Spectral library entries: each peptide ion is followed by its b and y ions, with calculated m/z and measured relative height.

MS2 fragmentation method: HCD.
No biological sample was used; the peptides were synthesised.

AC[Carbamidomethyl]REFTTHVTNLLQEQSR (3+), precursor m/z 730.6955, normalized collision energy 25
175.119	8	y1
390.210	14	y3
502.224	100	b8++
519.252	19	y4
551.759	82	b9++
602.282	49	b10++
647.311	33	y5
659.304	50	b11++
715.846	69	b12++
760.395	53	y6
772.388	30	b13++
836.417	17	b14++
866.383	19	b7
873.479	39	y7
900.939	15	b15++
987.522	29	y8
1003.441	14	b8
1088.569	92	y9
1187.638	15	y10

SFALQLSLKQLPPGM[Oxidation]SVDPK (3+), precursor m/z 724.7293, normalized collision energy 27
147.113	12	y1
235.108	17	b2
244.166	72	y2
306.145	28	b3
419.229	8	b4
423.705	3	y8++
472.231	49	y9++
494.795	6	b9++
547.287	4	b5
558.824	18	b10++
615.366	8	b11++
656.850	4	y12++
660.372	9	b6
747.404	10	b7
749.350	6	y7
756.908	4	y14++
813.450	6	y15++
814.447	3	b15++
846.403	35	y8
860.488	7	b8
877.479	14	y16++
934.021	7	y17++
943.455	100	y9
969.540	10	y18++
988.583	9	b9
1056.539	6	y10
1116.641	25	b10
1184.598	4	y11
1229.725	32	b11

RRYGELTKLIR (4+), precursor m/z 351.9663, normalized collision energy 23
157.108	2	b2++
175.119	15	y1
201.147	28	y3++
265.195	8	y4++
267.151	1	b4++
288.203	68	y2
292.828	1	b7+++
315.719	4	y5++
331.672	39	b5++
335.526	5	b8+++
364.885	1	y9+++
372.261	7	y6++
373.221	31	b9+++
388.214	37	b6++
401.287	100	y3
410.915	3	b10+++
416.919	1	y10+++
438.738	80	b7++
465.293	2	y8++
502.785	73	b8++
529.382	13	y4
546.824	1	y9++
559.327	2	b9++
630.430	2	y5
662.337	1	b5
775.421	1	b6

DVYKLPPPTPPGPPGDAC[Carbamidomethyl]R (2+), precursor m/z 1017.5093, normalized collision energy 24
175.119	7	y1
378.166	5	b3
406.187	6	y3
506.261	15	b4
619.345	54	b5
708.340	17	y14++
716.398	6	b6
764.882	7	y15++
1023.468	8	y10
1318.621	4	y13
1415.674	100	y14
1528.758	5	y15

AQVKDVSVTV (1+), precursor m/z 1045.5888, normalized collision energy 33
200.103	100	b2
299.171	45	b3
427.266	4	b4
542.293	81	b5
641.362	42	b6
728.394	19	b7
747.425	16	y7
827.462	14	b8
928.510	7	b9

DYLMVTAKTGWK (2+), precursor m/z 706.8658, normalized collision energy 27
147.113	10	y1
279.098	85	b2
333.192	2	y2
390.214	6	y3
392.182	100	b3
445.758	6	y8++
491.261	15	y4
511.279	31	y9++
523.222	35	b4
567.821	59	y10++
619.356	12	y5
622.291	13	b5
649.352	19	y11++
690.393	24	y6
723.338	6	b6
791.441	98	y7
890.509	90	y8
1021.550	90	y9
1023.518	2	b9
1080.539	2	b10
1134.634	19	y10
1266.619	2	b11

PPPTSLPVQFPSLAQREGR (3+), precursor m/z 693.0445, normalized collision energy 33
175.119	8	y1
181.095	2	y3++
195.113	20	b2
232.140	18	y2
323.175	1	y5++
361.183	3	y3
393.213	3	b4
480.245	1	b5
507.278	8	y9++
580.812	5	y10++
593.329	5	b6
644.841	7	y11++
645.343	7	y5
694.376	6	y12++
716.380	2	y6
742.902	100	y13++
789.451	5	b8
799.444	11	y14++
842.960	26	y15++
893.484	27	y16++
916.496	1	y8
917.509	4	b9
942.010	99	y17++
990.537	21	y18++
1013.549	5	y9
1160.617	1	y10
1484.797	3	y13

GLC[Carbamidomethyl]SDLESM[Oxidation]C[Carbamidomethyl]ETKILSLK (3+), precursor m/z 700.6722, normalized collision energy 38
147.113	100	y1
171.113	53	b2
260.197	44	y2
331.143	30	b3
347.229	86	y3
460.313	54	y4
533.202	4	b5
546.310	12	y9++
573.397	37	y5
619.828	8	y10++
663.344	25	y11++
727.865	9	y12++
802.540	23	y7
841.921	3	y14++
885.437	6	y15++
931.582	21	y8
1091.613	30	y9
1238.648	4	y10
1325.680	11	y11
1454.723	7	y12

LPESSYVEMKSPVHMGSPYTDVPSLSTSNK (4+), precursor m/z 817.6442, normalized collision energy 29
147.113	2	y1
211.144	6	b2
261.156	2	y2
340.187	3	b3
348.188	2	y3
417.222	59	y8++
427.219	1	b4
449.235	4	y4
466.756	3	y9++
514.251	1	b5
536.267	11	y5
620.627	1	b17+++
626.300	1	b11++
649.352	8	y6
677.314	3	b6
704.851	2	y13++
736.384	15	y7
741.015	2	b20+++
776.383	4	b7
779.357	10	b21+++
792.890	2	b14++
831.398	1	y23+++
833.436	100	y8
858.410	1	b15++
905.425	4	b8
911.436	1	b25+++
930.437	3	b17++
932.505	4	y9
1036.466	2	b9
1047.532	6	y10
1052.504	5	y20++
1060.495	2	b19++
1148.579	3	y11
1164.561	1	b10
1218.067	2	b22++
1408.695	1	y13
1447.714	1	b13

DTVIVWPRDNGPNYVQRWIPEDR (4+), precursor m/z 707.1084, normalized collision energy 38
175.119	100	y1
217.082	31	b2
290.146	40	y2
316.150	18	b3
429.234	8	b4
516.241	16	y4
629.325	9	y5
681.352	4	y10++
704.684	17	y17+++
766.710	22	y18+++
799.733	46	y19+++
815.405	11	y6
815.410	11	y13++
837.428	42	y20+++
870.451	19	y21+++
872.432	9	y14++
1082.563	7	b9

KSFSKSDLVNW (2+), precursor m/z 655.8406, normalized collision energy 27
205.097	26	y1
216.134	6	b2
319.140	73	y2
363.203	4	b3
390.698	2	b7++
418.208	5	y3
447.240	4	b8++
450.235	4	b4
496.774	13	b9++
531.293	12	y4
553.796	36	b10++
578.330	11	b5
646.320	1	y5
665.362	3	b6
733.352	2	y6
780.389	9	b7
861.446	4	y7
893.473	20	b8
948.479	6	y8
992.541	100	b9
1095.547	12	y9
1106.584	23	b10
1182.579	24	y10

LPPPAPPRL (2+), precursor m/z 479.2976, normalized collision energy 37
132.102	1	y1
211.144	13	b2
241.658	5	y4++
288.203	1	y2
308.197	1	b3
325.703	15	y6++
374.229	35	y7++
385.256	2	y3
422.756	6	y8++
482.309	23	y4
553.346	10	y5
650.398	66	y6
747.451	100	y7
844.504	3	y8

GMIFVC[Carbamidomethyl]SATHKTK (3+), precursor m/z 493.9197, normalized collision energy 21
147.113	2	y1
189.069	12	b2
302.153	8	b3
466.735	13	y8++
516.269	21	y9++
548.290	1	b5
589.803	80	y10++
646.345	100	y11++

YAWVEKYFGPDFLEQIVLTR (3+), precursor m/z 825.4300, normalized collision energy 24
175.119	12	y1
235.108	38	b2
276.167	30	y2
365.235	5	y6++
389.251	55	y3
421.187	50	b3
429.756	6	y7++
486.298	6	y8++
488.319	88	y4
520.255	20	b4
559.832	5	y9++
601.403	49	y5
621.303	10	b10++
649.298	11	b5
665.872	22	y11++
678.817	21	b11++
694.383	19	y12++
729.462	69	y6
752.351	23	b12++
767.917	7	y13++
777.393	5	b6
808.893	9	b13++
849.448	4	y14++
858.504	100	y7
873.414	12	b14++
913.496	13	y15++
937.443	13	b15++
940.456	13	b7
971.588	30	y8
978.017	41	y16++
993.985	10	b16++
1027.552	47	y17++
1043.520	3	b17++
1087.525	24	b8
1118.657	9	y9
1120.591	49	y18++
1144.546	16	b9
1156.110	9	y19++
1233.684	4	y10
1330.737	4	y11
1356.626	8	b11
1387.758	8	y12
1503.694	7	b12
1534.826	3	y13
1616.778	5	b13
1745.821	2	b14